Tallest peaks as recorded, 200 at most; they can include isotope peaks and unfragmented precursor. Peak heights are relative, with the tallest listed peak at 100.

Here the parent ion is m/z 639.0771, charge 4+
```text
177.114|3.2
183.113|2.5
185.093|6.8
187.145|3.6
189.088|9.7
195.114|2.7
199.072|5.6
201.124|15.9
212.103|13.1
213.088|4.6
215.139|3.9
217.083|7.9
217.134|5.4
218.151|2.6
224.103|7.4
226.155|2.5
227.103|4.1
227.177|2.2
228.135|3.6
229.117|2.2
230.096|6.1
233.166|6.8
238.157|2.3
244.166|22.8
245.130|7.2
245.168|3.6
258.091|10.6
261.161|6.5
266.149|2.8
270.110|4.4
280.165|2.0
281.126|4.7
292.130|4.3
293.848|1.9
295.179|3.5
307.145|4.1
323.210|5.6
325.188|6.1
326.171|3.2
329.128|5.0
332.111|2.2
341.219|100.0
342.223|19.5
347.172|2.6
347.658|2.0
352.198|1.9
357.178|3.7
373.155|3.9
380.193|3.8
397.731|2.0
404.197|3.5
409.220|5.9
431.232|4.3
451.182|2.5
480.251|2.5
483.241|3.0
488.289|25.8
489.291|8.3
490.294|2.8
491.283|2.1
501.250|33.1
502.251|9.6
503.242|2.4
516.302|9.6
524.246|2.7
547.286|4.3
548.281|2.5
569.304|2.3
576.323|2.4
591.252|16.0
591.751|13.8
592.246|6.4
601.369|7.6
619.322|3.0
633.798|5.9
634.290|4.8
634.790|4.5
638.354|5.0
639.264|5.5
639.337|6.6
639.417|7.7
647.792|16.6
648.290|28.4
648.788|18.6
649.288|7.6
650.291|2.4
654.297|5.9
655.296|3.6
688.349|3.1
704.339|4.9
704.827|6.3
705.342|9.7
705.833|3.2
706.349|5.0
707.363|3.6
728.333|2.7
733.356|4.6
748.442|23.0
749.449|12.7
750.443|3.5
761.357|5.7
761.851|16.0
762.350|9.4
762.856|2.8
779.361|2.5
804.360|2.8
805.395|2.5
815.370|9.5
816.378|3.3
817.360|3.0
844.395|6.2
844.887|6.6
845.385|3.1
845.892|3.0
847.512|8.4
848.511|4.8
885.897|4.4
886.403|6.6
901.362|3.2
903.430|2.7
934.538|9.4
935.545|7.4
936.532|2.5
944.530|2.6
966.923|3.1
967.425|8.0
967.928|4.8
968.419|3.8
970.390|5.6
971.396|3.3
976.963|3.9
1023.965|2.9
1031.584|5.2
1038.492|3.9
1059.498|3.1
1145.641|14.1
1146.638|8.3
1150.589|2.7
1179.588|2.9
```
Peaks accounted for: 244.166 [y2]; 341.219 [y3]; 488.289 [y4]; 601.369 [y5]; 748.442 [y6]; 847.512 [y7]; 934.538 [y8]; 1031.584 [y9]; 516.302 [y9++]; 1145.641 [y11]; 258.091 [b2]; 648.290 [b11++]; 704.827 [b12++]; 761.851 [b14++]; 903.430 [b17++]; 976.963 [b18++]; 226.155 [y2-H2O]; 323.210 [y3-H2O]; 844.887 [b16-H2O++]; 230.096 [a2]; 185.093 [int(PS)]; 195.114 [int(PP)]; 212.103 [int(PN)]; 217.134 [int(FP-CO)]; 227.177 [int(LL)]; 228.135 [int(NL)]; 233.166 [int(FI-CO)]; 245.130 [int(FP)]; 261.161 [int(FI)]; 266.149 [int(PAP)]; 325.188 [int(PNL)]; 329.128 [int(C[Carbamidomethyl]PA)]; 380.193 [int(PAPN)]; 431.232 [int(PSVF)]; 483.241 [int(PPC[Carbamidomethyl]K)]; 245.168 [y2 M+1]; 342.223 [y3 M+1]; 489.291 [y4 M+1]; 490.294 [y4 M+2]; 648.788 [b11++ M+1]; 649.288 [b11++ M+2]; 749.449 [y6 M+1]; 762.350 [b14++ M+1]; 762.856 [b14++ M+2]; 845.385 [b16-H2O++ M+1]; 845.892 [b16-H2O++ M+2]; 848.511 [y7 M+1]; 935.545 [y8 M+1]; 1146.638 [y11 M+1]
Candidate: C[Carbamidomethyl]PPC[Carbamidomethyl]KC[Carbamidomethyl]PAPNLLGGPSVFIFPPK
Confidence: 0.99
Molecular formula: C117H181N29O29S3
Calculated mass: 2552.2742 Da
Share of listed intensity explained: 53%
Cleavages seen: 11 of 22
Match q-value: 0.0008
Measured neutral mass: 2552.279 Da
Termini: one end was not made by the enzyme

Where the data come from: Protein cleavage by trypsin. Acquisition details: instrument Q Exactive HF, fragmentation HCD.